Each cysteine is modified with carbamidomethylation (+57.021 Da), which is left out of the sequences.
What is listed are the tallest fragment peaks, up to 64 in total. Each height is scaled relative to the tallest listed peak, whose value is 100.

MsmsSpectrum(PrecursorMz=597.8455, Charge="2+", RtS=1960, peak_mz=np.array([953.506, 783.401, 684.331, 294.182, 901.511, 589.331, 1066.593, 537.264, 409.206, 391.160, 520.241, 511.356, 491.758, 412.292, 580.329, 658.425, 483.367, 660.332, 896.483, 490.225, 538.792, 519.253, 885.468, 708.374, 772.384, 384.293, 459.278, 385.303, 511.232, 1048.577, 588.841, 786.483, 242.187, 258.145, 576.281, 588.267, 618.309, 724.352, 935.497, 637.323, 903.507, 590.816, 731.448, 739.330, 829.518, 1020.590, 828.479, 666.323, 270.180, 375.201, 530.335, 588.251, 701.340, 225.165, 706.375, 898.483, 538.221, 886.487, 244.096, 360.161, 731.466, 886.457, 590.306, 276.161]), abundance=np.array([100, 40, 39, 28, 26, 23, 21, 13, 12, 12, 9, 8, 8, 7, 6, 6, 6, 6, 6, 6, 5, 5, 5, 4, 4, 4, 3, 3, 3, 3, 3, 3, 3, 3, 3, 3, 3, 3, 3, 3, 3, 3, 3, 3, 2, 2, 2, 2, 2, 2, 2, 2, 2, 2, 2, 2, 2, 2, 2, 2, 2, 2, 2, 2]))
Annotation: 953.506 is y8, 783.401 is y6, 684.331 is y5, 294.182 is y2, 901.511 is b8, 589.331 is prec-NH3++, 1066.593 is y9, 537.264 is y4, 409.206 is y3, 391.160 is FQD internal, 520.241 is y4-NH3, 511.356 is b5, 412.292 is b4, 658.425 is b6, 483.367 is a5, 896.483 is y7, 490.225 is VFQD internal, 519.253 is y4-H2O, 384.293 is a4, 1048.577 is b9, 588.841 is prec-H2O++, 786.483 is b7, 242.187 is b2, 935.497 is y8-H2O, 666.323 is y5-H2O, 270.180 is GIV internal, 375.201 is VFQ internal
Candidates:
1) KIGIVFQDFK: 0.99
Modified residues: none
Formula: C58H91N13O14
Precursor error: -3.7 ppm
Bonds covered: 9 of 9
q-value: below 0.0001
Measured neutral mass: 1193.676 Da

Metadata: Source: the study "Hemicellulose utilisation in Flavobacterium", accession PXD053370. The sample was obtained from Flavobacterium sp. F52. Sample details: material: whole cells; medium: minimal A medium with glucose. The sample was digested using trypsin. The mass spectrometer was Orbitrap Fusion.